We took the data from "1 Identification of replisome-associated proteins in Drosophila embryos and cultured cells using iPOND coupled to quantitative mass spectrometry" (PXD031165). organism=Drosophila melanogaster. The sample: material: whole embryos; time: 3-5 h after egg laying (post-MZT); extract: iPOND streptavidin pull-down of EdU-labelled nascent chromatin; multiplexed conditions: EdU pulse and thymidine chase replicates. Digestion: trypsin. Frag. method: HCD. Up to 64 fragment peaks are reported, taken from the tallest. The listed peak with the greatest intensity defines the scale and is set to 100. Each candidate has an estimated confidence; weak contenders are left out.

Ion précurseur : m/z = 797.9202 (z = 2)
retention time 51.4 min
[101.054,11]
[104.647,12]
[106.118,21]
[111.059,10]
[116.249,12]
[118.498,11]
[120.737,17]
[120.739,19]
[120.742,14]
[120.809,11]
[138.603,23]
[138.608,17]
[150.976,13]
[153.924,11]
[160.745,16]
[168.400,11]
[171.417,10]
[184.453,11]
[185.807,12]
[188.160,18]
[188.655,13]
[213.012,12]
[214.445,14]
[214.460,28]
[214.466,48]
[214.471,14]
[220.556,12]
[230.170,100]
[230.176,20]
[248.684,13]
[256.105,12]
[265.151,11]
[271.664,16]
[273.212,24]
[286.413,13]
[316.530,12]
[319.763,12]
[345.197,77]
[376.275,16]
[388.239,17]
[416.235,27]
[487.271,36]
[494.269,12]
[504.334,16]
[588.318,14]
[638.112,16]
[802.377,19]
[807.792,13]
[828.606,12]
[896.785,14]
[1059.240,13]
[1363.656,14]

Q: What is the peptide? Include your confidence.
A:
  [TMT6plex]-DAAEGETSTQK[TMT6plex] - firm

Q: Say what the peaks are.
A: 230.17 = intact tag; 345.20 = b1; 376.28 = y1; 388.24 = a2; 416.24 = b2; 487.27 = b3; 504.33 = y2; 802.38 = b6

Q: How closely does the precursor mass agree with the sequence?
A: The calculated m/z is 797.9199, so the error is +0.4 ppm.

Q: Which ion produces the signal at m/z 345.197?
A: The signal at m/z 345.197 corresponds to b1, namely the first residue (D), charge 1+.

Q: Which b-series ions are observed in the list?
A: b1, b2, b3 and b6.